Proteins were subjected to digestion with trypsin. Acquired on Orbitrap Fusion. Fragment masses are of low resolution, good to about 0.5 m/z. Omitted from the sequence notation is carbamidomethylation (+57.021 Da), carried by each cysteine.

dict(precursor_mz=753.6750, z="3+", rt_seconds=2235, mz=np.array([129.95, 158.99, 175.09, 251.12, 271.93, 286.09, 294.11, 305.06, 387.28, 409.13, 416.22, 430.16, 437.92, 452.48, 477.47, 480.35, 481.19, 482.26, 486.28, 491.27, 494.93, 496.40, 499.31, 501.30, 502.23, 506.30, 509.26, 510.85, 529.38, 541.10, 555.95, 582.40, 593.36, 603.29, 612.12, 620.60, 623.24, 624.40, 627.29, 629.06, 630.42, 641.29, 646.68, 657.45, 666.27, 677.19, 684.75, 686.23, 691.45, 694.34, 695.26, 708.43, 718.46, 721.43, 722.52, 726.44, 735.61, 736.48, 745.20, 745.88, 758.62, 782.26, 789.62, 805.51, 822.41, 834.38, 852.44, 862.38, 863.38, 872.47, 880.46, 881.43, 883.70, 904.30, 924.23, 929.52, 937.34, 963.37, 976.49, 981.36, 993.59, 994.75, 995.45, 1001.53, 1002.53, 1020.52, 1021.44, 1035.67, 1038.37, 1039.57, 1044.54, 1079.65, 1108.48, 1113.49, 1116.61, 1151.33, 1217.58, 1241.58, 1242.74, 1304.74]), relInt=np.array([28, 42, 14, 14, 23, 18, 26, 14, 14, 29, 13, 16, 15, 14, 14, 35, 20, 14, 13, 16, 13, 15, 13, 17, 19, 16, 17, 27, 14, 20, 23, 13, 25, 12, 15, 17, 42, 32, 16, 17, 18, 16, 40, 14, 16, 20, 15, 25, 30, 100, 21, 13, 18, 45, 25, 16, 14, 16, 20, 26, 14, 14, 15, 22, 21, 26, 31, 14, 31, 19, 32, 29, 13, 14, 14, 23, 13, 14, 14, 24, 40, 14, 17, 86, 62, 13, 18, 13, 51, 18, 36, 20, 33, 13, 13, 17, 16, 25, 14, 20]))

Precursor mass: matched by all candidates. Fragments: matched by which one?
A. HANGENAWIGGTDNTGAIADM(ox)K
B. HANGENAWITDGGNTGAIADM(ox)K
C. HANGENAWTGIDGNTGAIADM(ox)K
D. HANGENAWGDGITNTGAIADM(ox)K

Result: C, HANGENAWTGIDGNTGAIADM(ox)K.

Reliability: 99%
Fragment matches:
  158.99 imm. W
  294.11 y2
  305.06 b3-H2O
  409.13 y3
  480.35 y4
  491.27 b9++ or b5-H2O
  509.26 b5
  593.36 y5
  623.24 b6
  694.34 b7
  695.26 b7 isotope
  721.43 y7
  722.52 y7 isotope
  822.41 y8
  862.38 b8-H2O
  863.38 b8-NH3
  880.46 b8
  963.37 b9-H2O
  976.49 y10-NH3
  981.36 b9
  993.59 y10
  994.75 y10 isotope
  1020.52 b10-H2O
  1021.44 b10-NH3
  1038.37 b10
  1039.57 b10 isotope
  1108.48 y11